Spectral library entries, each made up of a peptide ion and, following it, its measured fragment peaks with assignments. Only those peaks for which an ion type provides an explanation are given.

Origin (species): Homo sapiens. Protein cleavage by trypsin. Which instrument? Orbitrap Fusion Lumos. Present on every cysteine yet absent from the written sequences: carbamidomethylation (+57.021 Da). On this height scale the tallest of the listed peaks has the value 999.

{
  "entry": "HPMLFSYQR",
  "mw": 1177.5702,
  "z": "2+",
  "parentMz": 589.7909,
  "mz_array": [110.0708, 136.0753, 175.1185, 201.1050, 229.1003, 235.1187, 342.1850, 348.1496, 521.2652, 553.2769, 580.7889, 700.3439, 813.4283, 944.4687, 1041.5217],
  "intensity_array": [692, 91, 495, 156, 189, 437, 90, 331, 198, 111, 999, 305, 601, 565, 749],
  "ann": ["immonium H", "immonium Y", "y1", "PM-CO internal", "PM internal", "b2", "PML internal", "b3-H2O", "y8^2+", "y4", "precursor-H2O^2+", "y5", "y6", "y7", "y8"]
}
Est. probability: 99%